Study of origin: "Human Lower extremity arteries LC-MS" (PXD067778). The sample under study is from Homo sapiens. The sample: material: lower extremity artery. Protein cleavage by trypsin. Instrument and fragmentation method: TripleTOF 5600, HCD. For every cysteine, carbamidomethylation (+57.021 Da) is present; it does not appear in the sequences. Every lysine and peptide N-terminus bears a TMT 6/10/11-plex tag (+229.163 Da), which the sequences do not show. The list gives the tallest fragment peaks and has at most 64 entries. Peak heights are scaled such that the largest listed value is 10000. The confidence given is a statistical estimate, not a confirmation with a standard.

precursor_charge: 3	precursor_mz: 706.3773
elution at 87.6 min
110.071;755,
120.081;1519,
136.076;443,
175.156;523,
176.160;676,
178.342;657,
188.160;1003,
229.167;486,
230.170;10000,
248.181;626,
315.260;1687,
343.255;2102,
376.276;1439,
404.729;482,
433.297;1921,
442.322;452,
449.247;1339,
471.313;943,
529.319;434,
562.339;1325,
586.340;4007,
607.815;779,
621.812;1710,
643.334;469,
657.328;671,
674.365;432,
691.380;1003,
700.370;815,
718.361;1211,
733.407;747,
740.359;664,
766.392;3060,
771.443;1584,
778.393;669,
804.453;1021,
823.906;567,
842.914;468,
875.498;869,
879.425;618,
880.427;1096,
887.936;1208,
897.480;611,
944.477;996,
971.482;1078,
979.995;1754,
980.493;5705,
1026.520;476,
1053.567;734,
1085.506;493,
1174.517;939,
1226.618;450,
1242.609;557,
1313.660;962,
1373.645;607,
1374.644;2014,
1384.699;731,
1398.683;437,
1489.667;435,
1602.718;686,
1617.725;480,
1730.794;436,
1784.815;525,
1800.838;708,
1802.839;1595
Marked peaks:
y1 +K 376.276
y2 +G 433.297
y3 +E 562.339
y4 +E 691.380
y6 +AL 875.498
y7 +E(+21.98) 1026.520
y11 1384.699
y12^2+ +F 766.392
y13^2+ +D 823.906
y14^2+ +Q 887.936
b1 +L 343.255
b2 +Q 471.313
b3 +D 586.340
b4 +F 733.407
b5 +A 804.453
b9 1242.609
b10 +A 1313.660
y4-NH3 674.365
y14-NH3^2+ 879.425
a1 315.260
p-H2O^3+ 700.370
F immonium 120.081
tag ion 230.170
Proposed sequence: LQDFASTVEALEEGK with a sodium ion in place of a proton (+21.982 Da); the site is not settled
Confidence in the match: probable
Alternatives: none close
From protein: Myosin-11 (MYH11, P35749)
Residues: 1380-1394